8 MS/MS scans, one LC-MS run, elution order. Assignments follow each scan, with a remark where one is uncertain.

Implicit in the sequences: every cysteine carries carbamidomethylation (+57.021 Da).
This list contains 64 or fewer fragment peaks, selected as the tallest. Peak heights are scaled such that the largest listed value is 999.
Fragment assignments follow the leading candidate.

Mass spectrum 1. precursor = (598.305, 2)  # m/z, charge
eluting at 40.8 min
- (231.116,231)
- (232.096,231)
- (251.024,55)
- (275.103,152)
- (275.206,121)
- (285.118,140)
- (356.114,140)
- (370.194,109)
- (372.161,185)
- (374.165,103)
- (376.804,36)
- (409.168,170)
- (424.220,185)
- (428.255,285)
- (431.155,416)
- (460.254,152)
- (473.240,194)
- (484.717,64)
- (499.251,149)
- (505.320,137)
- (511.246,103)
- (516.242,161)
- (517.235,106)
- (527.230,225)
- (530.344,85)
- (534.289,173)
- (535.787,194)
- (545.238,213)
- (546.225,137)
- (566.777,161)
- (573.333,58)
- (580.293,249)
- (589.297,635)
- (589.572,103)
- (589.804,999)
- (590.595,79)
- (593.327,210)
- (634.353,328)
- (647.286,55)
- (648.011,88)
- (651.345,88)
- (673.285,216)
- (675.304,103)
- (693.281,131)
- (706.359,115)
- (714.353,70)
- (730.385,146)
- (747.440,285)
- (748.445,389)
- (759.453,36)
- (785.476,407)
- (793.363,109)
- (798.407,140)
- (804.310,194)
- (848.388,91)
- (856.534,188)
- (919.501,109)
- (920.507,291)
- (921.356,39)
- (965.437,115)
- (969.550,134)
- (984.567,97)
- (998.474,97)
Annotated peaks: y2 (275.21); b4-18 (431.16); y8^2 (460.25); int. IEMV (473.24); y4 (505.32); b9-18^2 (516.24); p-18^2 (589.30); y5 (634.35); b6-18 (673.29); y6 (747.44); b7-18 (804.31); y8 (919.50)
Rank 1: EFGDIEMVKK [70%]; else EFGDLEMVKK [25%]

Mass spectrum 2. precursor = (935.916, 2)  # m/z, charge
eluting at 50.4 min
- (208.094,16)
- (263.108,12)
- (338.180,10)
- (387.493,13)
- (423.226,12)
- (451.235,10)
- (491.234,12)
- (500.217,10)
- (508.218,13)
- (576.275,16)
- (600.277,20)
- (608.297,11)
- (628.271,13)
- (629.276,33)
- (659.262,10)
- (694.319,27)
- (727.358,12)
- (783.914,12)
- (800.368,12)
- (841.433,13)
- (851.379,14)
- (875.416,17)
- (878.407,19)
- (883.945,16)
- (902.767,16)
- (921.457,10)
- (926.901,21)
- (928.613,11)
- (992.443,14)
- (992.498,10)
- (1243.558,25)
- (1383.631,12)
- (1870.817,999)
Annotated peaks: b2 (263.11); y3 (423.23); b5 (628.27); y14^2 (878.41); p-18^2 (926.90); y10 (1243.56); p (1870.82)
Rank 1: DFVEHPQEYTSDFEK [90%]

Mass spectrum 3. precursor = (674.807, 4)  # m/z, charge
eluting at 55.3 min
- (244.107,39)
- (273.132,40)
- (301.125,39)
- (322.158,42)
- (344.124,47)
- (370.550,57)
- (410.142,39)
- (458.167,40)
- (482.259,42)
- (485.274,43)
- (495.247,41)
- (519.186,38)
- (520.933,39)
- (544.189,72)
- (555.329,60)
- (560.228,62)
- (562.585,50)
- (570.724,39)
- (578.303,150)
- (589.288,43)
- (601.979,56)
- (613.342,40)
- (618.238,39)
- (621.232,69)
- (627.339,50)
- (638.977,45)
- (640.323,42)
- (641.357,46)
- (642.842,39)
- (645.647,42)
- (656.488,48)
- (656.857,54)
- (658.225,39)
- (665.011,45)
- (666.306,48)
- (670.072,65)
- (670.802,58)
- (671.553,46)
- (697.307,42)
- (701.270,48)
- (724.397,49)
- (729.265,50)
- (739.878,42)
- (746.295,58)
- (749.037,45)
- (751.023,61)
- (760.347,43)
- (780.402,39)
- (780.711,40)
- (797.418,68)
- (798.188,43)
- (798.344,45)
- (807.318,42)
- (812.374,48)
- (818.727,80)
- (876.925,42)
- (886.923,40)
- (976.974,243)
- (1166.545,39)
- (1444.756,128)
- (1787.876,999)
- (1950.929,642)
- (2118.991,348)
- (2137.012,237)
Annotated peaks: b2 (244.11); int. GGND (344.12); y9^3 (370.55); y12^3 (482.26); y9^2 (555.33); y11^2 (641.36); b6-17 (729.27); b6 (746.30); y19^3 (751.02); y13^2 (780.40); y6 (797.42); y12 (1444.76); y16 (1787.88); y17 (1950.93); y18-18 (2118.99); y18 (2137.01)
Rank 1: GWDSNWYGGNDYGDKLAEDHKIR [90%]

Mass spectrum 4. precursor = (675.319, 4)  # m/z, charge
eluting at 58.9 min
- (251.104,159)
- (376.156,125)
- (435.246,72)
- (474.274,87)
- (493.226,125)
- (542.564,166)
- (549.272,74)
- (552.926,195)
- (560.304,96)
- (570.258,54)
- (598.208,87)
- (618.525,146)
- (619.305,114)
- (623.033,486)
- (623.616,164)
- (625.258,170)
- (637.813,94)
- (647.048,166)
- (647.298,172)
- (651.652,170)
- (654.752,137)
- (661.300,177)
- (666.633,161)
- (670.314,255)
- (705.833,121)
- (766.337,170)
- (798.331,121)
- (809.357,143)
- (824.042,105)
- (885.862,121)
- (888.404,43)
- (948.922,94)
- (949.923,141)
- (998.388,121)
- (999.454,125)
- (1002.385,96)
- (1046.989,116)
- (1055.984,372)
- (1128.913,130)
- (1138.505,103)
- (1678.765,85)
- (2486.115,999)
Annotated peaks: y7 (619.31); y23^4 (647.05); y23^4 iso1 (647.30); y18^3 (666.63); y13^2 (705.83); y17^2 (948.92); y18^2 (999.45); y19-18^2 (1046.99); y19^2 (1055.98); y22 (2486.12)
Rank 1: IVPDYLTQDNEHCLIMHADGAGTK [90%]

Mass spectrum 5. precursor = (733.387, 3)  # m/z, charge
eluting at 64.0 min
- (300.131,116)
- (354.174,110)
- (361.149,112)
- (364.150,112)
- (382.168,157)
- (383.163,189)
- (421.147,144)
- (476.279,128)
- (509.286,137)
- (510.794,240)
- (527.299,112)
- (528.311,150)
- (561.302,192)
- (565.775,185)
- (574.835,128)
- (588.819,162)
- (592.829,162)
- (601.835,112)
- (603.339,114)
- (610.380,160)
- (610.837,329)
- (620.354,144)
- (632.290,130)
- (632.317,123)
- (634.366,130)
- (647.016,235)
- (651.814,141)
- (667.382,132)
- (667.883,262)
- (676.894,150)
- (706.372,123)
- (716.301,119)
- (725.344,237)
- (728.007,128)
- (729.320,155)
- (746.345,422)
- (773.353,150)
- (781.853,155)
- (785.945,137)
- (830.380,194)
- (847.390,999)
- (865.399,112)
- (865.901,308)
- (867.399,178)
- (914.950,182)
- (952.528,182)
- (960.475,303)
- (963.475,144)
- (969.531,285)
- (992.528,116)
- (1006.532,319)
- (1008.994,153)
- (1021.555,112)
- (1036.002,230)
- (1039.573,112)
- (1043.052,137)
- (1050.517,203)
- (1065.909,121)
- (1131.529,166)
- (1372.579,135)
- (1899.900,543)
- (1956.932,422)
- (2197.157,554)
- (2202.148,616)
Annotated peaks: b10^2 (476.28); y10-18^2 (565.78); b13-18^2 (610.84); y5 (632.29); b7 (667.38); b14-17^2 (667.88); y6-17 (729.32); y6 (746.35); y7-17 (830.38); y7 (847.39); y8 (960.48); y19^2 (1006.53); y10-17 (1131.53)
Rank 1: VSPGLRGGLNVSTLTNIDDNR [90%]

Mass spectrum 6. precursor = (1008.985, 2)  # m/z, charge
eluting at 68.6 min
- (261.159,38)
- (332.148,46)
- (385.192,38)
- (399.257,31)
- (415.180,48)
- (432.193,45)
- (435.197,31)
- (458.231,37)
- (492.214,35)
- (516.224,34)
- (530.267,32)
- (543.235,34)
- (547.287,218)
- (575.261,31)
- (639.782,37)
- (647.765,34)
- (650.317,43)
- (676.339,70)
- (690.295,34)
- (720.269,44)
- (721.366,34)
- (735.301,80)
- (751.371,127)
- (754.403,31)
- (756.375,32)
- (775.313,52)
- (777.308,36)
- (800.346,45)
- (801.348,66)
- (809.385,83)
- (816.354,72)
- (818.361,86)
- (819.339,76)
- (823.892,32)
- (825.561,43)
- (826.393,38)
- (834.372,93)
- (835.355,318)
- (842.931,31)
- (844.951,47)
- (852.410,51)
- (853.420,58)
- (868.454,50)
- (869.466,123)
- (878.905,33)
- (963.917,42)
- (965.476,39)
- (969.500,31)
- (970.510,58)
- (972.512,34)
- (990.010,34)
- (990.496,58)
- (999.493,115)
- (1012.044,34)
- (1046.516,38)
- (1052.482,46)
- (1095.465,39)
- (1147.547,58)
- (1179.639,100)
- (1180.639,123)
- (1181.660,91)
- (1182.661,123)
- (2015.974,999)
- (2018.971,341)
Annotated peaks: b2 (261.16); b5-17 (530.27); b5 (547.29); y5 (650.32); b6-18 (676.34); y6 (751.37); b7 (809.39); y15-18^2 (826.39); y7 (852.41); y16^2 (878.91); b10 (1052.48); b11-18 (1147.55)
Rank 1: LFSQAFDDGAITTENM(+15.99)LK [90%]

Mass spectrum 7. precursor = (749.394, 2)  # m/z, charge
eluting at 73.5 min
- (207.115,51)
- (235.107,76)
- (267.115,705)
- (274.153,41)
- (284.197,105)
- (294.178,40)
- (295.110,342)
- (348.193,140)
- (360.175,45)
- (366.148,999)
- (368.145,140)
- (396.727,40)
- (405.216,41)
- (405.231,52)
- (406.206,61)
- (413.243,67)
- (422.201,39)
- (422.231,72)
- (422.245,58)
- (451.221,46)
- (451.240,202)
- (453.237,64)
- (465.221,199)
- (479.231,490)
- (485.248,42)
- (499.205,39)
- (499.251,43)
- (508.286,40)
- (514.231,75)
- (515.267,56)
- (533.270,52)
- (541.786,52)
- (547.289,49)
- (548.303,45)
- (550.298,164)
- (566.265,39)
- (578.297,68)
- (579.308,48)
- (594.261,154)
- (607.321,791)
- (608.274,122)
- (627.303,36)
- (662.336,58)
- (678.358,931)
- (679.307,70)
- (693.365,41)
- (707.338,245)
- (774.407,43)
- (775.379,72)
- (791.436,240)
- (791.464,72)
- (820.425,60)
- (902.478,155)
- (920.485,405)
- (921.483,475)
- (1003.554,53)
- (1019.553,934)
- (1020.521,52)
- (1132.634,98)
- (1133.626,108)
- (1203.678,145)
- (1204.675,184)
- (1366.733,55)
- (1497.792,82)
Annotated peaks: int. YA (235.11); a2 (267.12); int. AIV (284.20); y2 (294.18); b2 (295.11); int. YAI (348.19); b3 (366.15); y3-17 (405.22); y3 (422.25); a4 (451.24); b4 (479.23); y4-17 (533.27); y4 (550.30); b5 (578.30); y5 (607.32); y6 (678.36); b6 (707.34); y7-17 (774.41); y7 (791.44); b7 (820.43); y8-18 (902.48); y8 (920.49); y9 (1019.55); y10 (1132.63); y11 (1203.68); y11 iso1 (1204.68); y12 (1366.73)
Rank 1: MYAIVEIAGQQFK [99%]

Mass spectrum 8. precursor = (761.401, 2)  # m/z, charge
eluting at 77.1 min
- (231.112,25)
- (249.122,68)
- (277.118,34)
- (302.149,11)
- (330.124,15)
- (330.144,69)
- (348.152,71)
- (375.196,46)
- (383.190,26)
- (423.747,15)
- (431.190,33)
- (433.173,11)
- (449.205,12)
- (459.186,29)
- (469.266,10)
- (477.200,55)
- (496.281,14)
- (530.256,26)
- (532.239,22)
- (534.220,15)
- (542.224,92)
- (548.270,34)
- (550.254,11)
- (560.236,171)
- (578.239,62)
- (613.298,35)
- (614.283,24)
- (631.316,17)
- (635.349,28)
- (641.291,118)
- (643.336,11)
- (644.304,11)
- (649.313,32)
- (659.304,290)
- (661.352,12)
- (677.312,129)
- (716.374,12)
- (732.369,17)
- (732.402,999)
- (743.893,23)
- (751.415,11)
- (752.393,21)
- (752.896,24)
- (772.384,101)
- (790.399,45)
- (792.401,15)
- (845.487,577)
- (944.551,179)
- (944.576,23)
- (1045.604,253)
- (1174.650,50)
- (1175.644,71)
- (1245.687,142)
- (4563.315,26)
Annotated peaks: a2 (249.12); b2 (277.12); b3-18 (330.14); b3 (348.15); y3 (375.20); a4 (449.21); b4-18 (459.19); b4 (477.20); b5-18 (560.24); b5 (578.24); y5 (635.35); a6 (649.31); b6-18 (659.30); b6 (677.31); y6 (732.40); p-18^2 (752.39); p-17^2 (752.90); b7-18 (772.38); b7 (790.40); y7 (845.49); y8 (944.55); y9 (1045.60); y10 (1174.65); y10 iso1 (1175.64); y11 (1245.69)
Rank 1: EFAETVIPFIAER [99%]

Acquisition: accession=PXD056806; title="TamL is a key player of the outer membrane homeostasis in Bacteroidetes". Sample origin: Flavobacterium johnsoniae. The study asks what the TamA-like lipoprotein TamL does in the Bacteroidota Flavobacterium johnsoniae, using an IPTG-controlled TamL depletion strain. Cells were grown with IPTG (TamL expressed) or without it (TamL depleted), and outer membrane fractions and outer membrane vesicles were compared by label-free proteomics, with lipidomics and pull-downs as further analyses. Conditions of this sample: medium: CYE medium. Enzyme: trypsin. Instrument of acquisition: timsTOF Pro.